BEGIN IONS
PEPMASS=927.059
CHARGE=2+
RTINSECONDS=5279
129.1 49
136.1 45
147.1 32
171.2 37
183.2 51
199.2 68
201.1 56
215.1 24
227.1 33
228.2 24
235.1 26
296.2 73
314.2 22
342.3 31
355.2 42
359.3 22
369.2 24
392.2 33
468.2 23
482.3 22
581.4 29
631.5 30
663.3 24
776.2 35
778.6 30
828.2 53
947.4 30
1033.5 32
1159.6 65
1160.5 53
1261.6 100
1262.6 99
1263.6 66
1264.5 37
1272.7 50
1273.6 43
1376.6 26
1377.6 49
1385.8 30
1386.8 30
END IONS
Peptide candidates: {"VVVGLLLGEVIRTN[Deamidated]ELK": "55%"}
Labelled peaks:
- y1-H2O, 129.1
- y1, 147.1
- a2, 171.2
- b2, 199.2
- b4, 355.2
- b5, 468.2
- b6, 581.4
- y14^2, 778.6
- y15^2, 828.2
- y10, 1159.6
- y10 isotope, 1160.5
- y11, 1272.7
- y11 isotope, 1273.6
- y12, 1385.8
- y12 isotope, 1386.8

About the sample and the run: The proteins underwent trypsin digestion. The instrument was Orbitrap Fusion, and the fragmentation method was HCD. MS2 resolution: low (0.5 m/z tolerance).